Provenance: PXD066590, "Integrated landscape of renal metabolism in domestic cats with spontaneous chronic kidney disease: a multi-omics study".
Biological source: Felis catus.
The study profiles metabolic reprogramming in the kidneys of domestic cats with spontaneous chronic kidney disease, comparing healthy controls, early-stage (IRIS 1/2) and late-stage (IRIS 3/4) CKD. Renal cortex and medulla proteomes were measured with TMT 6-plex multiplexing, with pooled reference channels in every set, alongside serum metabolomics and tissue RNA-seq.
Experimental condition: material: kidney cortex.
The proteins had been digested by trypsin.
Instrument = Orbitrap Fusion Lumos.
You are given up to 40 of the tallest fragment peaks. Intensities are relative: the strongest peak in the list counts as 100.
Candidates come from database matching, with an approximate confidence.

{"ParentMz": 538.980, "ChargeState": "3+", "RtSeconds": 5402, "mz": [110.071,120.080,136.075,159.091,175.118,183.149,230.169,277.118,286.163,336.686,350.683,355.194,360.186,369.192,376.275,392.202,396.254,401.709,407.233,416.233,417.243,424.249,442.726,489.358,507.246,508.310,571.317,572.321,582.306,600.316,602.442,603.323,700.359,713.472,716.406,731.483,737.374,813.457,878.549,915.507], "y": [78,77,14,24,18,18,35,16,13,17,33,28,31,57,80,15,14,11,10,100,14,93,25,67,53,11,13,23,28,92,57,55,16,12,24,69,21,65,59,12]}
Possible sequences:
1) (+229.16)-ADPSHFELLK(+229.16) - 99%
Modified residues: a TMT 6/10/11-plex tag on the N-terminus and a TMT 6/10/11-plex tag on K10; Bond coverage: 7 of 9; Taxon: Felis catus
Peak assignments:
110.071 imm(H)
120.080 imm(F)
230.169 intact tag
277.118 internal-FE
360.186 b5-H2O++
369.192 b5++
376.275 y1+
416.233 b2+
442.726 b6++
489.358 y2+
507.246 b7++
508.310 y6++
572.321 a4+
582.306 b4-H2O+
600.316 b4+
602.442 y3+
713.472 y4-H2O+
731.483 y4+
737.374 b5+
878.549 y5+